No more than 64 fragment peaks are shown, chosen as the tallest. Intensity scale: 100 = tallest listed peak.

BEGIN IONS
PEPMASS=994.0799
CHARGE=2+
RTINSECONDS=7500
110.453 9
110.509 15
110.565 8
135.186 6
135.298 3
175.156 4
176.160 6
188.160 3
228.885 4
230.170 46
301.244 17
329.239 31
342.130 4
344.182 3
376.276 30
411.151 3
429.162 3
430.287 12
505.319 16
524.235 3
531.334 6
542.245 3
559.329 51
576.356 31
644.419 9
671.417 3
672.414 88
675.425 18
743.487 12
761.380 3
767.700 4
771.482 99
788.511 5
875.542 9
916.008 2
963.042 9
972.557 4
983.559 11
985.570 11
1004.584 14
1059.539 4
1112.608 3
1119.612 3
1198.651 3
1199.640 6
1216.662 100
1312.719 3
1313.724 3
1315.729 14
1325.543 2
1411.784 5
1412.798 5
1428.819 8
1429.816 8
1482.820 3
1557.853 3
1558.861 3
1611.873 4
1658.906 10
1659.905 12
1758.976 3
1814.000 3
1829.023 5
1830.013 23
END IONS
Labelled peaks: y9+ 1216.66; b5+ 771.48; b4+ 672.41; b3+ 559.33; whole tag 230.17; y3+ 576.36; b1+ 329.24; y1+ 376.28; y4+ 675.43; a1+ 301.24; y2+ 505.32; y7+ 1004.58; y10+ 1315.73; b2+ 430.29; y13+ iso1 1659.91; a5+ 743.49; b7+ 983.56; y13+ 1658.91; y6+ 875.54; a4+ 644.42; y11+ iso1 1429.82; y11+ 1428.82; a3+ 531.33; b9+ 1199.64; b11+ iso1 1412.80; y5+ 788.51; b11+ 1411.78; internal PDE 342.13; b13+ 1611.87; b10+ iso1 1313.72; internal PDES 429.16; b8+ 1112.61; y12+ iso1 1558.86; y9-H2O+ 1198.65; b10+ 1312.72; internal TEL 344.18; internal PDESI 542.25; y8+ 1119.61; b12+ 1482.82; y12+ 1557.85
Peptide matches:
1. [+229.1629]-VTELVPDESIVAEK[+229.1629] [0.90]
Modifications: a TMT 6/10/11-plex tag on the N-terminus and a TMT 6/10/11-plex tag on K14
Matched intensity: 84%
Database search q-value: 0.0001
Residues whose order the peaks leave open: none

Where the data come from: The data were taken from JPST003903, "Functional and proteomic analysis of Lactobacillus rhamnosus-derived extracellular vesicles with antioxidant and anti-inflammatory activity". Taxonomy: Lacticaseibacillus rhamnosus. Sample conditions: strain: BS-Pro-8 (KCTC 15876BP); material: bacterial vesicles (extracellular vesicles and cell-derived vesicles, pooled); method: TMT 6-plex, nano-LC C18, Orbitrap Exploris 480; tmt channels: extracellular vesicles and cell-derived vesicles. Peptides were generated by digestion with trypsin. Peptide fragmentation: HCD.